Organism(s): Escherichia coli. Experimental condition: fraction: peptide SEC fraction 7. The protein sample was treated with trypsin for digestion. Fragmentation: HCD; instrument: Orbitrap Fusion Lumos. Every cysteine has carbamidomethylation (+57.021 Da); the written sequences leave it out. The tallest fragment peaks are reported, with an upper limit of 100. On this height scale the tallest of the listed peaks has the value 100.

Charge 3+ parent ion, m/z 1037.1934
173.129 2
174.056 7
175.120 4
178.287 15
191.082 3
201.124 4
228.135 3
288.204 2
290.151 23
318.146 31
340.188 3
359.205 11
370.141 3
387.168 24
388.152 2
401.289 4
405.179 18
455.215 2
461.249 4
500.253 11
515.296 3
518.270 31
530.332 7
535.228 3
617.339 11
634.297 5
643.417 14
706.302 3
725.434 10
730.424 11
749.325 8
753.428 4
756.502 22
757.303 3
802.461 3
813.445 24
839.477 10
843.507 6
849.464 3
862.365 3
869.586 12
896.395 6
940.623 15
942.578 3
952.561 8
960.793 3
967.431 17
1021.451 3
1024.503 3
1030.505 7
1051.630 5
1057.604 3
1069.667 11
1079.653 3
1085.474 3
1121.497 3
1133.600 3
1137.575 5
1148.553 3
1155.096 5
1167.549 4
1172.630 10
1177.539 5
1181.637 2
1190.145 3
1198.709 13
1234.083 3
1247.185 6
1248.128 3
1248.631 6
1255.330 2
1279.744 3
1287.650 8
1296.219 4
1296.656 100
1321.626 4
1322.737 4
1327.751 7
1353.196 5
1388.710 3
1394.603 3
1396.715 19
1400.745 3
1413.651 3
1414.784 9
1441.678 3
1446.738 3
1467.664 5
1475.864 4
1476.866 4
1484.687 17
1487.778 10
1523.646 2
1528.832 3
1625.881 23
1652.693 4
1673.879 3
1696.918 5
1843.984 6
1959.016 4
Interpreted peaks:
m/z 175.120: y_1
m/z 288.204: y_2
m/z 401.289: y_3
m/z 530.332: y_4
m/z 643.417: y_5
m/z 756.502: y_6
m/z 869.586: y_7
m/z 940.623: y_8
m/z 1069.667: y_9
m/z 1198.709: y_10
m/z 1327.751: y_11
m/z 1414.784: y_12
m/z 1528.832: y_13
m/z 1625.881: y_14
m/z 813.445: y_14++
m/z 1696.918: y_15
m/z 1843.984: y_16
m/z 1959.016: y_17
m/z 1155.096: y_21++
m/z 1248.128: y_23++
m/z 1296.656: y_24++
m/z 1353.196: y_25++
m/z 1396.715: y_26++
m/z 318.146: b_2
m/z 405.179: b_3
m/z 1413.651: b_13
m/z 1484.687: b_14
m/z 1085.474: b_20++
m/z 1177.539: b_22++
m/z 1234.083: b_23++
m/z 1287.650: y_24-H2O++
m/z 387.168: b_3-H2O
m/z 500.253: b_4-H2O
m/z 191.082: a_1
m/z 290.151: a_2
m/z 173.129: int(SL-CO)
m/z 201.124: int(SL)
m/z 535.228: int(PGEGGH)
m/z 1248.631: y_23++ isotope
Assignment: W(+31.99)VSLPGEGGHVDFAPNSEEEAIILEILR
P(correct): 90%
Alternative assignments: none found
PTMs: dioxidation on W1 | Explained intensity: 60% | Organism: Escherichia coli | Observed mass: 3108.558 Da